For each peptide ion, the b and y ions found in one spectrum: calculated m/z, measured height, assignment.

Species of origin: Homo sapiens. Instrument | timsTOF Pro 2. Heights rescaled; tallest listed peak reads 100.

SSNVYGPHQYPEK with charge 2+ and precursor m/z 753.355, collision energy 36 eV
#1 289.114 (69%) b3
#2 373.208 (48%) y3
#3 388.183 (100%) b4
#4 536.271 (81%) y4
#5 551.246 (48%) b5
#6 664.330 (43%) y5
#7 705.320 (19%) b7
#8 898.442 (39%) y7
#9 955.463 (74%) y8
#10 970.438 (41%) b9
#11 1118.526 (80%) y9
#12 1133.501 (46%) b10

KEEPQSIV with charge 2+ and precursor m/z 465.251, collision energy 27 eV
#1 258.145 (19%) b2
#2 387.187 (26%) b3
#3 484.240 (10%) b4
#4 543.314 (17%) y5
#5 612.299 (38%) b5
#6 699.331 (100%) b6
#7 812.415 (5%) b7

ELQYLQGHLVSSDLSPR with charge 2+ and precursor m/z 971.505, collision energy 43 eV
#1 272.172 (100%) y2
#2 359.204 (38%) y3
#3 371.193 (25%) b3
#4 472.288 (50%) y4
#5 534.256 (32%) b4
#6 647.340 (38%) b5
#7 761.379 (11%) y7
#8 775.398 (49%) b6
#9 832.420 (32%) b7
#10 860.447 (21%) y8
#11 969.479 (10%) b8
#12 973.531 (39%) y9
#13 1082.563 (10%) b9
#14 1110.590 (23%) y10
#15 1167.612 (31%) y11

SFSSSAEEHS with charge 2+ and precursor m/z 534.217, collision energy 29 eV
#1 235.108 (46%) b2
#2 243.109 (26%) y2
#3 322.140 (24%) b3
#4 372.151 (37%) y3
#5 501.194 (24%) y4
#6 567.241 (6%) b6
#7 572.231 (35%) y5
#8 659.263 (40%) y6
#9 746.295 (42%) y7
#10 833.327 (100%) y8
#11 980.396 (6%) y9

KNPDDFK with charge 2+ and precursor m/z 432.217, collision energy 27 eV
#1 243.145 (67%) b2
#2 294.181 (100%) y2
#3 409.208 (35%) y3
#4 455.225 (26%) b4
#5 524.235 (81%) y4
#6 570.252 (64%) b5
#7 621.288 (94%) y5
#8 717.320 (59%) b6
#9 735.331 (69%) y6

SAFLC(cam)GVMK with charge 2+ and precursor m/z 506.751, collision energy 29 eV
#1 278.153 (53%) y2
#2 306.145 (21%) b3
#3 377.222 (28%) y3
#4 419.229 (22%) b4
#5 434.243 (28%) y4
#6 594.274 (100%) y5
#7 636.281 (25%) b6
#8 707.358 (80%) y6
#9 735.349 (9%) b7
#10 854.426 (47%) y7
#11 925.463 (8%) y8

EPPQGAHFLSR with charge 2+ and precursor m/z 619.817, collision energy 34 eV
#1 227.103 (67%) b2
#2 262.151 (76%) y2
#3 324.155 (42%) b3
#4 375.235 (50%) y3
#5 452.214 (24%) b4
#6 509.235 (37%) b5
#7 522.303 (36%) y4
#8 580.273 (36%) b6
#9 659.362 (100%) y5
#10 730.399 (46%) y6
#11 787.421 (63%) y7
#12 915.480 (34%) y8
#13 1012.532 (81%) y9
#14 1109.585 (19%) y10